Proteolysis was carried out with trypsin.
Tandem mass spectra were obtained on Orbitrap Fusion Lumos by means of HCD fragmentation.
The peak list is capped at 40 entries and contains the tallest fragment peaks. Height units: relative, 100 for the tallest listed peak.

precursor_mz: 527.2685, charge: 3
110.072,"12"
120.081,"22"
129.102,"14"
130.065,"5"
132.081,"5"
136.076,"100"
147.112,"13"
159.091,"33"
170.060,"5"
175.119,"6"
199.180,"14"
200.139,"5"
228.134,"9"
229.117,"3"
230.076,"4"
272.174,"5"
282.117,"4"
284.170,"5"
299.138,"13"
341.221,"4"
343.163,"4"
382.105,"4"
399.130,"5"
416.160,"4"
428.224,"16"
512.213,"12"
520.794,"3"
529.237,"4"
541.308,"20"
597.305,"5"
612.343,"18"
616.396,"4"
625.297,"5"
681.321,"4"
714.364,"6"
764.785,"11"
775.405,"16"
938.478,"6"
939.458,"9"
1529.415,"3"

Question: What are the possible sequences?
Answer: WDNLIYYALSGHK - almost certain, 99%

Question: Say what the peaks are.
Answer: 110.072 = H immonium, 129.102 = y1-H2O, 136.076 = Y immonium, 147.112 = y1, 159.091 = W immonium, 200.139 = int NL-CO, 228.134 = int NL, 230.076 = int DN, 282.117 = int SGH, 284.170 = y2, 343.163 = int DNL, 399.130 = b3-NH3, 416.160 = b3, 428.224 = y4, 512.213 = b4-NH3, 529.237 = b4, 541.308 = y5, 612.343 = y6, 625.297 = b5-NH3, 775.405 = y7, 938.478 = y8

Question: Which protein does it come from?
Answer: Periodic tryptophan protein 2 homolog (Pwp2, Q8BU03), residues 176 to 188.

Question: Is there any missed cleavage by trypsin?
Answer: No missed sites.

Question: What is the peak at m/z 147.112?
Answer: At m/z 147.112: y1, corresponding to the last residue (K), charge 1+.